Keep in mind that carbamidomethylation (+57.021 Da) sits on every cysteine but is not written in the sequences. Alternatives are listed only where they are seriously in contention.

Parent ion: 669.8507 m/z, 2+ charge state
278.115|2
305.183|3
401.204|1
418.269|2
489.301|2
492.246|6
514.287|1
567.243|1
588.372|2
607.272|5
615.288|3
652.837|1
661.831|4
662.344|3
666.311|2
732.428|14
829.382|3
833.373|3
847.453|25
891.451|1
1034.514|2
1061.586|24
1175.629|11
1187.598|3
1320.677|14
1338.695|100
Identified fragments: 305.183 = y3; 418.269 = y4; 489.301 = y5; 588.372 = y6; 732.428 = y8; 847.453 = y9; 1061.586 = y10; 1175.629 = y11; 278.115 = b2; 492.246 = b3; 607.272 = b4; 1034.514 = b9; 833.373 = b7-NH3; 1338.695 = prec
Shortlist:
1. YNK(+86.04)DGSVAIASK | 90%
Molecular formula: C58H95N15O21; Calculated mass: 1337.6827 Da; Error: +3.1 ppm; Intensity explained: 84%; Bonds covered: 8 of 11; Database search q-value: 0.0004; From protein: Succinyl-CoA:3-ketoacid coenzyme A transferase 1, mitochondrial (Oxct1, Q9D0K2); Location: 174-185; Residues the ladder does not order: G5-S6, A10-K12

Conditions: Taxon: Mus musculus. Recorded for this sample: material: kidney. Cleavage enzyme: trypsin. Data were collected on timsTOF Pro. Peaks come from MaxQuant's processed lists, in which most multiply charged fragments are given as 1+.